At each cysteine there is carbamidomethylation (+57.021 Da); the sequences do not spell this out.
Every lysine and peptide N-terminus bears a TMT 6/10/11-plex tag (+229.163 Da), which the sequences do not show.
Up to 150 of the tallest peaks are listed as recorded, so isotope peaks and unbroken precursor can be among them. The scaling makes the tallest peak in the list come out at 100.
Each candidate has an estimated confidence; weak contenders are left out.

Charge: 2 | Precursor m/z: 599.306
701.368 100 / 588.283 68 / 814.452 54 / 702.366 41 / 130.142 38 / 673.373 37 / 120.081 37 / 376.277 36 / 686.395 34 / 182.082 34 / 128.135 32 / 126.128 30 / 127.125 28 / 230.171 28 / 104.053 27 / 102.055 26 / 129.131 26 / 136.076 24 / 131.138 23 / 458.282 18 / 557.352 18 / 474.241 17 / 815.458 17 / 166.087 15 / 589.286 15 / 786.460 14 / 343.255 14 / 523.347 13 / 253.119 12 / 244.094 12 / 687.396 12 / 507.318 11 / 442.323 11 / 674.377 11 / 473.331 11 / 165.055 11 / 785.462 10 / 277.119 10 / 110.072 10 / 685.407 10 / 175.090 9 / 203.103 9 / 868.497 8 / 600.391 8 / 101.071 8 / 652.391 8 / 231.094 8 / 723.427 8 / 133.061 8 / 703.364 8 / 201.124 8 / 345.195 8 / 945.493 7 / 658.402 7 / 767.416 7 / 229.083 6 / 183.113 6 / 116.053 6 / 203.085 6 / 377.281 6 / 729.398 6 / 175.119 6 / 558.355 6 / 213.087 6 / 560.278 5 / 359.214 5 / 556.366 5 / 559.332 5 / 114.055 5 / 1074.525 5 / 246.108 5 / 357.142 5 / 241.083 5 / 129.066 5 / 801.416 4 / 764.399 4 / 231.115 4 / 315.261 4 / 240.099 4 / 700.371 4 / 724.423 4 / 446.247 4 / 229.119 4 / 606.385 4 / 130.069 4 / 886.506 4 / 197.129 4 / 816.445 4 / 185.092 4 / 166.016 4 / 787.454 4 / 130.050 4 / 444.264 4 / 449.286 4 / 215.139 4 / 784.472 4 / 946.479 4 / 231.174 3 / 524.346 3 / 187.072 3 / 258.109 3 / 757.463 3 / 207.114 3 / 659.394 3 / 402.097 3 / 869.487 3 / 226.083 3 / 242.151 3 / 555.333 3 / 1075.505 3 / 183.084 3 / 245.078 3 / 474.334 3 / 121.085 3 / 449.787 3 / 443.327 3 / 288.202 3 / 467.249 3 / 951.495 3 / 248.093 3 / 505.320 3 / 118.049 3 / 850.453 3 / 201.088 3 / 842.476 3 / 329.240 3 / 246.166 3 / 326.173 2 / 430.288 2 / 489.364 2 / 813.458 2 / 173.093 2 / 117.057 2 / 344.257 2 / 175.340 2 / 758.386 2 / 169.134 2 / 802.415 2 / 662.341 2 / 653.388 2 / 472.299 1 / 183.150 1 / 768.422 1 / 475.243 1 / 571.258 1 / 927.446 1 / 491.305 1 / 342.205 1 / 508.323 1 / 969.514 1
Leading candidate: EDNLLMAY (confidence 0.99)
Elemental formula: C50[13C]4H85N10[15N]O17S
Theoretical neutral mass: 1196.5950 Da
Explained intensity: 51%
Bonds covered: 7 of 7
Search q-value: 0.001
Species: Homo sapiens
Precursor neutral mass: 1196.597 Da
Specificity: one end was not made by the enzyme
Fragment annotation: 182.082 y1 | 253.119 y2 | 359.214 b1 | 474.241 b2 | 588.283 b3 | 701.368 b4 | 814.452 b5 | 945.493 b6 | 571.258 b3-NH3 | 446.247 a2 | 673.373 a4 | 786.460 a5 | 102.055 imm E | 104.053 imm M | 136.076 imm Y | 230.171 whole tag | 126.128 tag reporter | 127.125 tag reporter | 128.135 tag reporter | 129.131 tag reporter | 130.142 tag reporter | 131.138 tag reporter | 183.084 y1 isotope | 231.174 whole tag isotope | 475.243 b2 isotope | 589.286 b3 isotope | 674.377 a4 isotope | 702.366 b4 isotope | 703.364 b4 2nd isotope | 815.458 b5 isotope

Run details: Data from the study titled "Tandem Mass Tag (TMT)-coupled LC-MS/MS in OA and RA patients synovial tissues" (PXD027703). Organism(s): Homo sapiens. Synovial tissue lysed in SDT buffer (SDS, Tris, DTT), trypsin digestion, TMT labelling, high pH reversed-phase fractionation into fractions, LC-MS/MS on Q Exactive. Experimental condition: run type: fraction series; material: synovial tissue; mixed groups: rheumatoid arthritis pools and osteoarthritis pools; extract: high pH reversed-phase peptide fraction. Enzyme used for proteolysis: trypsin. Precursors were fragmented using HCD; instrument: Q Exactive.